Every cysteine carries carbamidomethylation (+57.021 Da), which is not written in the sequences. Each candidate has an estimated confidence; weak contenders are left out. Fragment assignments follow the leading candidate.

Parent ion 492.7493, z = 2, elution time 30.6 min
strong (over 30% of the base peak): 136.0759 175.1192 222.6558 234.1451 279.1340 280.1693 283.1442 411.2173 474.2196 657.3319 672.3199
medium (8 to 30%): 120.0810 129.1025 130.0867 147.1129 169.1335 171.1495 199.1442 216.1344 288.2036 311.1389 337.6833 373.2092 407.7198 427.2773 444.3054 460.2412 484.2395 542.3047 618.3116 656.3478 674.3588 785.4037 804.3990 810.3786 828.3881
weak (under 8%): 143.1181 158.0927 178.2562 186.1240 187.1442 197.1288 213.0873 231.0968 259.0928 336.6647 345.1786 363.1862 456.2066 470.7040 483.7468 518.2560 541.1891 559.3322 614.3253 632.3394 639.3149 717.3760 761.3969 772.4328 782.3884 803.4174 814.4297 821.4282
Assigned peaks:
- y1 +R, 175.12
- y3 +LR, 444.31
- y4 +D, 559.33
- y4 2+, 280.17
- y5 +D, 674.36
- y5 2+, 337.68
- y6 +F, 821.43
- y6 2+, 411.22
- b2 +YF, 311.14
- b4 +DD, 541.19
- b6 +LR, 810.38
- y1-NH3, 158.09
- y3-NH3, 427.28
- y4-NH3, 542.30
- y5-H2O, 656.35
- y5-NH3, 657.33
- y6-H2O, 803.42
- y6-NH3, 804.40
- a2, 283.14
- a6, 782.39
- prec-H2O 2+, 483.75
- prec-NH3 2+, 484.24
- Imm-F, 120.08
- Imm-Y, 136.08
Candidate sequences:
  YFDDLRR, probability 98%
Molecular formula: C44H65N13O13 | Explained intensity: 45% | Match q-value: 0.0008 | Neutral mass: 983.484 Da
Probably mixed in: VVLPDSPEK/2 at m/z 492.27, with y1 147.11, b2 199.14, y3 373.21, y4 460.24, y6 672.32, y7 785.40

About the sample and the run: The specimen is from Moorella thermoacetica ATCC 39073. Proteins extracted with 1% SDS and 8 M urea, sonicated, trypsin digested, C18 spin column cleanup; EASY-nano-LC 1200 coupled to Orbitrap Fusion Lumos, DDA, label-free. Experimental condition: strain: ATCC 39073. The proteins had been digested by trypsin. How were the spectra acquired? On Orbitrap Fusion Lumos, using HCD.